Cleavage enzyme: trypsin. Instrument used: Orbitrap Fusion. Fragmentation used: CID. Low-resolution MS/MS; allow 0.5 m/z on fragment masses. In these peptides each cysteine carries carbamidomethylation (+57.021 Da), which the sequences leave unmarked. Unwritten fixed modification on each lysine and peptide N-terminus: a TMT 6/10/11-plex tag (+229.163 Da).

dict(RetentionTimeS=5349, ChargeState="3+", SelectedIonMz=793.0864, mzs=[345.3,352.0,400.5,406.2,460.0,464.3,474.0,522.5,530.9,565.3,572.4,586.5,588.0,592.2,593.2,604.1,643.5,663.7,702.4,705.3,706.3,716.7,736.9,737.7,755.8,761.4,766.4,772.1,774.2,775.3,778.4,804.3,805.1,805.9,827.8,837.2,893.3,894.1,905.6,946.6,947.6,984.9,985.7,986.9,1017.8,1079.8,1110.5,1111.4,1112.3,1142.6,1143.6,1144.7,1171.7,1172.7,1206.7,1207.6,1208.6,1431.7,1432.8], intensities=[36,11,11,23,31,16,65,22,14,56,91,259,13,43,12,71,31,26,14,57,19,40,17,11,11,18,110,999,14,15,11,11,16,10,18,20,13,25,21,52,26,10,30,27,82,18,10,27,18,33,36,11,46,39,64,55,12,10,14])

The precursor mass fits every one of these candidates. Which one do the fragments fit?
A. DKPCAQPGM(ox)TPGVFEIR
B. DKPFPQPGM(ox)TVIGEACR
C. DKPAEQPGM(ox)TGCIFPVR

B; DKPFPQPGM(ox)TVIGEACR. A count of matched b and y ions gives 6 for A, 23 for B and 4 for C.

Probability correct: 0.99
Assigned peaks:
345.3: b1
406.2: y3
474.0: b4++
522.5: b5++
586.5: b6++
592.2: y5
593.2: y5 iso1
604.1: y11++
663.7: b8++
705.3: y6
706.3: y6 iso1
837.2: b11++
905.6: y8
946.6: b4
947.6: b4 iso1
1171.7: b6
1172.7: b6 iso1
1206.7: y11
1207.6: y11 iso1
1431.7: y13